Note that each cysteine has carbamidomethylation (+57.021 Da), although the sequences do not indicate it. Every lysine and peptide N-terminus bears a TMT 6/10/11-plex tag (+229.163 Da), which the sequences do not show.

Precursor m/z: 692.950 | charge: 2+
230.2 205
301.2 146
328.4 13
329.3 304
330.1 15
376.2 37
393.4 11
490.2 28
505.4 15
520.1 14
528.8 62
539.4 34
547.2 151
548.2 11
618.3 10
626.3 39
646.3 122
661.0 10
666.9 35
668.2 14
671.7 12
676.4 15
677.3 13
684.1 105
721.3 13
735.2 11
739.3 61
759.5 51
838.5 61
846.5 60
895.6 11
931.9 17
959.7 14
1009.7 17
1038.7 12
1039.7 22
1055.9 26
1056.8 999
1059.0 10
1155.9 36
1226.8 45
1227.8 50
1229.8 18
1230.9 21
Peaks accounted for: 1056.8 y8+; 329.3 b1+; 547.2 y3+; 301.2 a1+; 646.3 y4+; 684.1 prec-H2O++; 528.8 y8++; 838.5 b6+; 739.3 b5+; 846.5 y6+; 759.5 y5+; 626.3 b4+; 376.2 y1+; 539.4 b3+; 490.2 y2+; 1039.7 y8-NH3+; 548.2 y3+ M+1
Suggested sequence: VPLSIVGNK
Conf.: almost certain, 99%
Modified residues: only the fixed ones
Source protein: Tubulin binding cofactor C (PAPYR_293, A0ABQ8UVC7)
Organism: Paratrimastix pyriformis
Measured neutral mass: 1383.885 Da
Residues the ladder does not order: P2-L3

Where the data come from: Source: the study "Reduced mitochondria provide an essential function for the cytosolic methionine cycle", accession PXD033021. Material from Paratrimastix pyriformis was analysed. Recorded for this sample: material: cells; tmt channels: differential centrifugation subcellular fractions (LOPIT). Cleavage enzyme: trypsin. Instrument: Orbitrap Fusion, CID. Fragment tolerance: 0.5 m/z.